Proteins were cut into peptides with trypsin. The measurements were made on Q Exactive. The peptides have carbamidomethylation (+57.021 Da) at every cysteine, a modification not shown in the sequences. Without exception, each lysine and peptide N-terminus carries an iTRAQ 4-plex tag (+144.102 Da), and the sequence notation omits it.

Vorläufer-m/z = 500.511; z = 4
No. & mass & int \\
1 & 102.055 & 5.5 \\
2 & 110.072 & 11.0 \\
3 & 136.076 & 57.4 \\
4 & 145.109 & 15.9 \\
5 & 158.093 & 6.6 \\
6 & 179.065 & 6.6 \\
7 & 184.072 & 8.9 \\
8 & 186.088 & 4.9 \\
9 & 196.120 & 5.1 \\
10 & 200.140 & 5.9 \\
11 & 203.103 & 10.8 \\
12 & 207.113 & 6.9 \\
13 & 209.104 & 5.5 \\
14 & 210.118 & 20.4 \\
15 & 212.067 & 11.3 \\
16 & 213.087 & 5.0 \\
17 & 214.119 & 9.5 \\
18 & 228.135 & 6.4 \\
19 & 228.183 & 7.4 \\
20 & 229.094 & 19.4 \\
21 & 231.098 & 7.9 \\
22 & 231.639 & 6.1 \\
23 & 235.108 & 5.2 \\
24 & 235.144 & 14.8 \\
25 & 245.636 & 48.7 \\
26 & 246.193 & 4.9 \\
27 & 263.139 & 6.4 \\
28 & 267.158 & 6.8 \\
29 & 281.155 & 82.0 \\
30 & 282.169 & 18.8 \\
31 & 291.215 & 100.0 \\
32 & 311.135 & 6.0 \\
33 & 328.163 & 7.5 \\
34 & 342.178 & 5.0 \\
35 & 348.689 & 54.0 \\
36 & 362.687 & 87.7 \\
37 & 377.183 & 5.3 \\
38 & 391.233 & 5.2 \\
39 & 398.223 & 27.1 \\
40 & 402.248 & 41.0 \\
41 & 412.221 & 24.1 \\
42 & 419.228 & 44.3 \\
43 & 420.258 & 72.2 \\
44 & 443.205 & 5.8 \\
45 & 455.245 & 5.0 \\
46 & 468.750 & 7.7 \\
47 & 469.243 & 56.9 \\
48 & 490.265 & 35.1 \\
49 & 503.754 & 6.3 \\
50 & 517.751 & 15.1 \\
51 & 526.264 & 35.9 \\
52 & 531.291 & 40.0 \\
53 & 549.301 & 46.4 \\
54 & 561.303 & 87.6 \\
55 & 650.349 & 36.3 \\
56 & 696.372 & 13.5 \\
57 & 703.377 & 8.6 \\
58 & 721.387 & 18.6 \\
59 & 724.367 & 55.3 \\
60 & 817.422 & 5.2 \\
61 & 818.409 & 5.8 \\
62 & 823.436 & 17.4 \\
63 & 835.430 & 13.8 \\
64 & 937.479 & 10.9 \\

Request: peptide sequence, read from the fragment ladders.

The precursor appears at m/z 500.511 with charge 4+; its neutral mass is 1998.015 Da.

From a start of water plus a proton (19.018), the y ions read from the C-terminal end:
y1 291.215: +272.197 = K(+144.10)
y2 420.258: +129.043 = E
y3 549.301: +129.043 = E
y4 650.349: +101.048 = T
y5 721.387: +71.038 = A
y6 835.430: +114.043 = N
Spacing between the final y ion and MH+: 1163.59 = residues not identified by this step

The b ions, taken from the N-terminus, build up from a proton (1.007):
b1 282.169: +281.162 = H with the terminal +144.10
b2 419.228: +137.059 = H
b3 490.265: +71.037 = A
b4 561.303: +71.038 = A
b5 724.367: +163.064 = Y
b6 823.436: +99.069 = V
b7 937.479: +114.043 = N

Joining the ladders at b 937.479 and y 835.430: 227.12 = a gap that fits A + R, or L/I + N, or Q + V (order open)

Together the steps give HHAAYVN[227.12 Da]NATEEK, with each open stretch written as its mass.

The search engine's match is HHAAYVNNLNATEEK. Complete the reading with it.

NL weighs 227.127, for the gap of 227.12.
Peptide mass: 1998.016 Da (calculated).

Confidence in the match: confident
Fragment annotation:
291.215  y1
362.687  b5^2
561.303  b4
281.155  b4^2
420.258  y2
136.076  imm Y
469.243  b7^2
724.367  b5
245.636  b3^2
549.301  y3
419.228  b2
402.248  y2-H2O
531.291  y3-H2O
650.349  y4
526.264  b8^2
490.265  b3
412.221  b6^2
210.118  b2^2
229.094  int. NN
282.169  b1
721.387  y5
823.436  b6
145.109  tag ion
517.751  b8-NH3^2
235.144  int. YV-CO
835.430  y6
696.372  a5
110.072  imm H
937.479  b7
203.103  int. TE-CO
214.119  int. VN
703.377  y5-H2O
231.098  int. TE
328.163  int. VNN
207.113  int. AY-CO
158.093  int. NA-CO
263.139  int. YV
228.135  int. NL
200.140  int. NL-CO
818.409  y6-NH3
443.205  int. HAAY
102.055  imm E
209.104  int. HA
377.183  int. YVN
235.108  int. AY
391.233  a2
817.422  y6-H2O
213.087  int. TE-H2O
342.178  int. NNL
186.088  int. NA